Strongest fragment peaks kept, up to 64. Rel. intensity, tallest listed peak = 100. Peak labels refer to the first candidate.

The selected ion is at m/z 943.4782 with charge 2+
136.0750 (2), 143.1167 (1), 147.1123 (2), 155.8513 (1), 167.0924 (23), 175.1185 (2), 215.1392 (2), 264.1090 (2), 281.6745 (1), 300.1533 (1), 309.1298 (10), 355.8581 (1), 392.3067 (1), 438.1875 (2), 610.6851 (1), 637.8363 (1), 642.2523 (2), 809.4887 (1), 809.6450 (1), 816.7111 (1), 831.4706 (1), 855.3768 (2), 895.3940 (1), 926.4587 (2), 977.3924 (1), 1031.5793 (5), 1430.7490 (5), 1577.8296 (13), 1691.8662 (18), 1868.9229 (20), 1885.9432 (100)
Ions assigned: y1 +R = 175.12; y9 = 831.47; y11 +SL = 1031.58; y15 = 1430.75; y16 +F = 1577.83; y17 +N = 1691.87; b2 +H[Carbamidomethyl]N = 309.13; b5 +FGE = 642.25; b7 +NV = 855.38; b3-H2O = 438.19; a1 = 167.09; precursor = 1885.94
ID: H[Carbamidomethyl]NFGENVSLTGVAGGTIR
Posterior probability: 0.30
Runners-up: [Carbamidomethyl]-HNFGENVSLTGVAGGTIR, 0.05
Localization is not certain.

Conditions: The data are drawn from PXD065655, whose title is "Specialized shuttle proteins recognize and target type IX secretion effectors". This one is from Flavobacterium johnsoniae. Sample details: strain: CJ1827 (streptomycin-resistant derivative of ATCC 17061); material: cell lysate; medium: Casitone Yeast Extract (CYE); extract: anti-GFP co-immunoprecipitation after DSSO cross-linking. The protease used was trypsin. The peptides were measured on Q Exactive Plus. Note that fragments of known charge are reported as if singly charged.